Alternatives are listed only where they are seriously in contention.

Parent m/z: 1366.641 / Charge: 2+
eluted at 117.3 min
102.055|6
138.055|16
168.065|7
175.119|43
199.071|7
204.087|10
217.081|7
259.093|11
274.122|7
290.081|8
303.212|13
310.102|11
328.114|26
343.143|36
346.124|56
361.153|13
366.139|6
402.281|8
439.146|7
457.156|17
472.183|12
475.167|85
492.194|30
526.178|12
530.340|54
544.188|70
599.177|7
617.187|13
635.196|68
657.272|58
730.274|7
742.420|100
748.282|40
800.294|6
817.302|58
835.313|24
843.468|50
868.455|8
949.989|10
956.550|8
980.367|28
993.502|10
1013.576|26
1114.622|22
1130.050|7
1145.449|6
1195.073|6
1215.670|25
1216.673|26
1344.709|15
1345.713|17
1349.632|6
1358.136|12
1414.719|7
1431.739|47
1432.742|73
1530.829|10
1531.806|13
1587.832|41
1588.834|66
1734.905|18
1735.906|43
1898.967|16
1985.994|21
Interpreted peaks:
- immonium E, 102.055
- y1, 175.119
- b2-H2O, 199.071
- b2, 217.081
- EE internal, 259.093
- C(cam)L internal, 274.122
- EC(cam) internal, 290.081
- y2, 303.212
- b3-H2O, 328.114
- C(cam)LS-H2O internal, 343.143
- b3, 346.124
- C(cam)LS internal, 361.153
- y3, 402.281
- b4-H2O, 457.156
- b4, 475.167
- y4, 530.340
- b5-H2O, 617.187
- b5, 635.196
- b6-H2O, 730.274
- y6, 742.420
- b6, 748.282
- b7-H2O, 817.302
- b7, 835.313
- y7, 843.468
- y8, 956.550
- b8-H2O, 980.367
- y9, 1013.576
- y10, 1114.622
- b9, 1145.449
- y11, 1215.670
- y11 M+1, 1216.673
- y12, 1344.709
- y12 M+1, 1345.713
- precursor-NH3²⁺, 1358.136
- y13-NH3, 1414.719
- y13, 1431.739
- y13 M+1, 1432.742
- y15, 1587.832
- y15 M+1, 1588.834
- y16, 1734.905
Peptide: (fo)-STEEC(cam)LSYFGVSETTGLTPDQVKR (probable)
Chemical formula: C116H182N30O44S
Bonds covered: 20 of 23
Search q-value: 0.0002
Protein: Sarcoplasmic/endoplasmic reticulum calcium ATPase 1 (Atp2a1, Q8R429)
Protein positions: 8-31
Organism: Mus musculus
Precursor neutral mass: 2731.267 Da
Residues the ladder does not order: S1-T2, G10-V11, P19-D20

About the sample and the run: The sample material stems from Mus musculus. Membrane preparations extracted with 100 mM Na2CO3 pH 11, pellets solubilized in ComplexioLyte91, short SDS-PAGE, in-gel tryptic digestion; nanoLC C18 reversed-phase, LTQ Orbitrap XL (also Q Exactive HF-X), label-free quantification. Sample details: genotype: wild type; material: skeletal muscle; extract: integral membrane fraction (carbonate-extracted); time: adult. Cleavage enzyme: trypsin.